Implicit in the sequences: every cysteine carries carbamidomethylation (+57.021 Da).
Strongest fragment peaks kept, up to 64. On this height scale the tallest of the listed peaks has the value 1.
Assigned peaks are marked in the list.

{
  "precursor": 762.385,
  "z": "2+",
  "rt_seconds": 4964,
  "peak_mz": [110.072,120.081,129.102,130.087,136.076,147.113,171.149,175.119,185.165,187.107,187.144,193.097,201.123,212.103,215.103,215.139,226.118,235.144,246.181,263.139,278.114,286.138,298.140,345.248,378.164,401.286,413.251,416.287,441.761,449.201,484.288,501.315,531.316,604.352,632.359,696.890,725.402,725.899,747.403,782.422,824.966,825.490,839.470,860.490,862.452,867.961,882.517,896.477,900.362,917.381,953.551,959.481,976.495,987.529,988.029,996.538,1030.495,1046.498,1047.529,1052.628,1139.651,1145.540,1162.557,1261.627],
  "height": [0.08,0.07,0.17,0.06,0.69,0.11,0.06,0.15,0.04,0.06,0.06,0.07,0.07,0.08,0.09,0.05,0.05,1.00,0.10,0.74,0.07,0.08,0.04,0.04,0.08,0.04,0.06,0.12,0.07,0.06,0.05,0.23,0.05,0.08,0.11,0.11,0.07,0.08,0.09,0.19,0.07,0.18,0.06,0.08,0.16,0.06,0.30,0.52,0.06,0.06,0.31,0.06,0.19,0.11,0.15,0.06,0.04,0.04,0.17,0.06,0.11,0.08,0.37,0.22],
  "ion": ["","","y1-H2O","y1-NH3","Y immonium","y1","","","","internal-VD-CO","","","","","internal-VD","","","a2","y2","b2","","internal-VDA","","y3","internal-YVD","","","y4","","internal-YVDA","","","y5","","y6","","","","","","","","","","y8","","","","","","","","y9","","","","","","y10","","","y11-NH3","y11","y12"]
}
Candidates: {"VYVDANTETDAVVK": "99%"}
PTMs: none | Molecular formula: C66H106N16O25 | Calculated monoisotopic mass: 1522.7515 Da | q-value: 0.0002 | Residues the ladder does not order: V1-Y2, T7-E8

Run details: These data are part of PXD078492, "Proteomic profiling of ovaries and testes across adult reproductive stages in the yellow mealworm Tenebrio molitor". Species of origin: Tenebrio molitor. The study profiles the proteomes of adult yellow mealworm gonads to follow reproductive ageing. Ovaries and testes were taken from one eclosion cohort at 1, 20 and 50 days after eclosion: newly emerged adults, peak oviposition and post-peak. Gonad proteins digested to peptides; EASY-nLC 1200 with C18 trap and 15 cm analytical column, 120-min gradient, Q Exactive HF, data-dependent acquisition. Sample details: material: ovary; time: 1 days post-eclosion. The proteins underwent trypsin digestion. The instrument was Q Exactive HF, and the fragmentation method was HCD.